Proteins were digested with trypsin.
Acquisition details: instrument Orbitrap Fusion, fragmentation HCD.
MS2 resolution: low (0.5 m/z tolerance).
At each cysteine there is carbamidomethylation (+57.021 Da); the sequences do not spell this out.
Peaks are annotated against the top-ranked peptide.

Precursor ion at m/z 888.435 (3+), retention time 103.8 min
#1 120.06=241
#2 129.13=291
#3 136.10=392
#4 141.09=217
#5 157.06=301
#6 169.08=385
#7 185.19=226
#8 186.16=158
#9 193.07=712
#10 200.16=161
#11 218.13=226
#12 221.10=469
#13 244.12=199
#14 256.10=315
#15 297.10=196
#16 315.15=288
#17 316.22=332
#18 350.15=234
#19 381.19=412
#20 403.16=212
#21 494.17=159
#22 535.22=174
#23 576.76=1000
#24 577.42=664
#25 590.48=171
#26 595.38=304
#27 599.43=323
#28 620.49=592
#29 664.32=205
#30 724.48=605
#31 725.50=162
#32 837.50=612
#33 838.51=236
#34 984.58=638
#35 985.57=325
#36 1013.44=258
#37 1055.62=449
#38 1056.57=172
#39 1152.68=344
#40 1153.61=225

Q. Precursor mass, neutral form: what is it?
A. 2662.283 Da, the result of (m/z minus 1.00728) times 3.

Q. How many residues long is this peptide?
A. 25 residues in total.

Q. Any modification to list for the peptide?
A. No, there is none to report.

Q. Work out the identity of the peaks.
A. Imm-F at 120.06, y1-H2O+ at 129.13, Imm-Y at 136.10, a2+ at 193.07, y2-H2O+ at 200.16, y2+ at 218.13, b2+ at 221.10, b3+ at 350.15, y3+ at 381.19, b5+ at 535.22, y10++ at 576.76, y5+ at 595.38, b11++ at 599.43, y11++ at 620.49, b6+ at 664.32, y6+ at 724.48, y6+ 13C at 725.50, y7+ at 837.50, y7+ 13C at 838.51, y8+ at 984.58, y8+ 13C at 985.57, b9+ at 1013.44, y9+ at 1055.62, y9+ 13C at 1056.57, y10+ at 1152.68, y10+ 13C at 1153.61

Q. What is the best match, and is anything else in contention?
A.
1) GYEGQEFSDIAAGVSPAFIETLYAK (confidence 99%)

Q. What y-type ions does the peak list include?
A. y2, y3, y5, y6, y7, y8, y9, y10 and y11.

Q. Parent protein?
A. 2-oxoglutarate dehydrogenase E1 component (HKX05_14810, A0A7Y7UR48, Sphingomonas sanguinis), residues 2 to 26; it is shared, with other genes numbering 2.